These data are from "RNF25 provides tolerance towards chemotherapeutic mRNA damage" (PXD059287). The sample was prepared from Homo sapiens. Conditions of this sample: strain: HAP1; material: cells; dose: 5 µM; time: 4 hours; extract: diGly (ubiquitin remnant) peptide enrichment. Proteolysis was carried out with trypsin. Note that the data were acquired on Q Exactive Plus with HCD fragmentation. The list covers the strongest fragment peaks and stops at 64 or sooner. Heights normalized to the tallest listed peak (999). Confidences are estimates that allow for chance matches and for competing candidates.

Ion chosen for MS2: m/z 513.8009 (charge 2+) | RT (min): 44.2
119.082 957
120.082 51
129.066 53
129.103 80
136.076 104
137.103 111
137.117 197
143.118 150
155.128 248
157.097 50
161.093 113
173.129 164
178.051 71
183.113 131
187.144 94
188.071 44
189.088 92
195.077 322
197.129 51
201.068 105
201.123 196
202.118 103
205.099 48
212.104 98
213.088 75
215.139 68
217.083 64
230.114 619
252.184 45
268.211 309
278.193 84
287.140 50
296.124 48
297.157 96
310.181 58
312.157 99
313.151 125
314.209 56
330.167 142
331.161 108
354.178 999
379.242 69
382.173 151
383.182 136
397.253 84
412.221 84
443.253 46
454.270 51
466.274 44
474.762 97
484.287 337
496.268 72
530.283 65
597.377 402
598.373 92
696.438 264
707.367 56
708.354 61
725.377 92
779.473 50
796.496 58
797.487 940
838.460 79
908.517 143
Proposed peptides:
1. TQTVLSELK[Label:13C(6)15N(2)] [0.99]
Mass error: +2.4 ppm; Bond coverage: 6 of 8; Species: Homo sapiens
Annotated peaks: 155.128 [y1 +K[Label:13C(6)15N(2)]] | 268.211 [y2 +L] | 397.253 [y3 +E] | 484.287 [y4 +S] | 696.438 [y6 +VL] | 797.487 [y7 +T] | 230.114 [b2 +TQ] | 331.161 [b3 +T] | 137.117 [y1-H2O] | 379.242 [y3-H2O] | 466.274 [y4-H2O] | 779.473 [y7-H2O] | 908.517 [y8-NH3] | 454.270 [y8-H2O++] | 212.104 [b2-H2O] | 213.088 [b2-NH3] | 313.151 [b3-H2O] | 412.221 [b4-H2O] | 202.118 [a2] | 173.129 [internal-TV-CO] | 183.113 [internal-TV-H2O] | 189.088 [internal-SE-CO] | 201.123 [internal-TV] | 217.083 [internal-SE] | 312.157 [internal-LSE-H2O] | 314.209 [internal-TVL] | 330.167 [internal-LSE] | 443.253 [internal-LSEL]